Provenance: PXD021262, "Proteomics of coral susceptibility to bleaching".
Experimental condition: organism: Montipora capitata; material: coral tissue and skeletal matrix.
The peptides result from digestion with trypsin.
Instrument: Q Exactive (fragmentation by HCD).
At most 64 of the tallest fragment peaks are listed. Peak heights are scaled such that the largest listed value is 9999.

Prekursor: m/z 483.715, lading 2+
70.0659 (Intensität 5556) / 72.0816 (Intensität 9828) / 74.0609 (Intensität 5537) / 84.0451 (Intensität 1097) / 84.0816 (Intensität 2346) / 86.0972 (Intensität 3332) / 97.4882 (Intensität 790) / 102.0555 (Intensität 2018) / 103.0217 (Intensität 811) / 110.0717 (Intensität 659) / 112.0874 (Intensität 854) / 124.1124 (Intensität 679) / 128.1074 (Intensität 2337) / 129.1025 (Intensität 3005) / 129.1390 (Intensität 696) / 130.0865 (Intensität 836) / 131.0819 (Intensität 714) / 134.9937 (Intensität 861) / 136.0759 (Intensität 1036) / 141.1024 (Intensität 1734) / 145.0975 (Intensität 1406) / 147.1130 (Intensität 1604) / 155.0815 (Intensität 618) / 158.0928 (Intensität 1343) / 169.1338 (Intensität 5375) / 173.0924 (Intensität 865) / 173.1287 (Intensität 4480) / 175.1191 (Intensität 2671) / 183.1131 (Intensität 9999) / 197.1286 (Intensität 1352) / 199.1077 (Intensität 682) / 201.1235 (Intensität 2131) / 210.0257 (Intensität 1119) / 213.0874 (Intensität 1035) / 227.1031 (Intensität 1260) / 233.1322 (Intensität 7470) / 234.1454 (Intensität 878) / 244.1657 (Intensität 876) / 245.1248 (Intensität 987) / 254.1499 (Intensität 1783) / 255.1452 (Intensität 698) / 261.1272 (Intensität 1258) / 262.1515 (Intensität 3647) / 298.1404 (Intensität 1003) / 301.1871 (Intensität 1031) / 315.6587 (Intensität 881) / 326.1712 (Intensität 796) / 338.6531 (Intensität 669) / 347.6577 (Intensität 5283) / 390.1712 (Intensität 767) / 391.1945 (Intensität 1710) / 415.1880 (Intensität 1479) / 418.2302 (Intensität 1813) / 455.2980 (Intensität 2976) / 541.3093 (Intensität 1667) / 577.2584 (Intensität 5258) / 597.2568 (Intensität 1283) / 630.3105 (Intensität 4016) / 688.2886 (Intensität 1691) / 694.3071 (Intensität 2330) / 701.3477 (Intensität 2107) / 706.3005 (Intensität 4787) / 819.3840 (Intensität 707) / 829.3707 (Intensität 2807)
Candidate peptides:
1. M[+15.9949]LEGEESR - 65%
2. LM[+15.9949]EGEESR - 30%
More than one peptide fits the precursor and some of the fragments.
Observed mass: 965.415 Da
What each peak is (best match): Imm-E-H2O (84.0451) | Imm-L/I (86.0972) | Imm-E (102.0555) | Imm-R-NH3 (112.0874) | y(1)-NH3 (158.0928) | y(1) (175.1191) | b(2)-CH4SO (197.1286) | a(2) (233.1322) | y(2)-NH3 (245.1248) | b(2) (261.1272) | y(2) (262.1515) | b(3)-CH4SO (326.1712) | b(3) (390.1712) | y(3) (391.1945) | y(5) (577.2584) | y(6)-H2O (688.2886) | y(6) (706.3005) | y(7) (819.3840)